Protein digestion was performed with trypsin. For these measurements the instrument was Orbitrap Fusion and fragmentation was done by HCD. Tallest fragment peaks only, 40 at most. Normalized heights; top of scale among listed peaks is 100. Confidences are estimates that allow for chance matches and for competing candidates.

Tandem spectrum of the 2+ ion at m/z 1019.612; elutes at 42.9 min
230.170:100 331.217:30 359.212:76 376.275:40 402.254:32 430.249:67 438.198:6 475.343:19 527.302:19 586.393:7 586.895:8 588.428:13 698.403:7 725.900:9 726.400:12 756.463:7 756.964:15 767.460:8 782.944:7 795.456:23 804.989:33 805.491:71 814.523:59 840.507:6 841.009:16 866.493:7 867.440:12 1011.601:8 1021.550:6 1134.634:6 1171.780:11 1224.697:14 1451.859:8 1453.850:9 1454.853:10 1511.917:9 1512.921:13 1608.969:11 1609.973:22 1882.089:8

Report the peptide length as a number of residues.
Residue count: 12.

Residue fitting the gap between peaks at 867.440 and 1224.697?
The distance between the peaks is 357.257, which fits the residue mass of lysine (K) with a TMT 6/10/11-plex tag, 357.258.

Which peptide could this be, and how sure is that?
(+229.16)-EAPPNEK(+229.16)PEIVK(+229.16)
Probability correct: 99%
Close rivals: n/a

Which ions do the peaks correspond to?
{"y1": 376.275, "y2": 475.343, "y3": 588.428, "y5": 814.523, "y6": 1171.780, "y6 2+": 586.393, "y9": 1511.917, "y9 2+": 756.463, "y10": 1608.969, "y10 2+": 804.989, "y11 2+": 840.507, "b1": 359.212, "b2": 430.249, "b3": 527.302, "b6": 867.440, "b7": 1224.697, "b9 2+": 725.900, "a1": 331.217, "a2": 402.254, "int PPNE": 438.198, "int PNEK(+229.16)": 698.403, "int PPNEK(+229.16)": 795.456, "intact tag": 230.170, "y6 2+ M+1": 586.895, "b9 2+ M+1": 726.400, "y9 M+1": 1512.921, "y10 M+1": 1609.973}

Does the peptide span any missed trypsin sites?
Zero.

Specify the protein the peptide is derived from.
40S ribosomal protein S15 (RpS15, Q7JZW2), residues 69 to 80.

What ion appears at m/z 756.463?
You are looking at y9 2+ at m/z 756.463, which corresponds to the last 9 residues (PNEKPEIVK), charge 2+.